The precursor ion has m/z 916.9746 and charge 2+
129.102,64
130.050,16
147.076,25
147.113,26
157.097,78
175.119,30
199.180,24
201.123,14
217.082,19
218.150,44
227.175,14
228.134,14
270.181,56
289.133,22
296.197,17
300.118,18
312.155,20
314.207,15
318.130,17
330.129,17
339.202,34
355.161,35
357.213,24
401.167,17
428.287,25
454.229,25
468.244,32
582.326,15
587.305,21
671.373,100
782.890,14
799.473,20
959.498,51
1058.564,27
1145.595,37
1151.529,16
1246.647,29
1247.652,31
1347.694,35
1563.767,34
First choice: [Carbamyl]-LISETTSVC[Carbamidomethyl]KPEQVAK, secure
Mass error: -0.2 ppm
Intensity explained: 77%
Backbone bonds with an ion: 12 of 15
Protein: 3-ketodihydrosphingosine reductase (KDSR, Q06136)
Taxon: Homo sapiens
Neutral mass: 1831.935 Da
Order taken from the database: P11-V14
Matched peaks:
| m/z | ion |
|---|---|
| 147.113 | y1 |
| 218.150 | y2 |
| 671.373 | y6 |
| 799.473 | y7 |
| 959.498 | y8 |
| 1058.564 | y9 |
| 1145.595 | y10 |
| 1246.647 | y11 |
| 1347.694 | y12 |
| 1563.767 | y14 |
| 157.097 | b1 |
| 270.181 | b2 |
| 357.213 | b3 |
| 587.305 | b5 |
| 201.123 | y2-NH3 |
| 339.202 | b3-H2O |
| 468.244 | b4-H2O |
| 129.102 | a1 |
| 217.082 | SE internal |
| 228.134 | QV internal |
| 289.133 | C[Carbamidomethyl]K internal |
| 300.118 | SET-H2O internal |
| 318.130 | SET internal |
| 355.161 | PEQ internal |
| 454.229 | PEQV internal |
| 1247.652 | y11 iso1 |

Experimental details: The sample is from Homo sapiens. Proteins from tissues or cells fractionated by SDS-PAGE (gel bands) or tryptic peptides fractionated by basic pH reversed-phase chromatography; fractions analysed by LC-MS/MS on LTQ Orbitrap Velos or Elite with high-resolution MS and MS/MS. Recorded for this sample: clinical group: histologically normal; time: adult; material: monocytes; extract: basic reversed-phase peptide fractionation; method: basic reversed-phase fractionation, LTQ Orbitrap Elite; fraction: 04. Digestion of the proteins employed trypsin. Precursors were fragmented using HCD.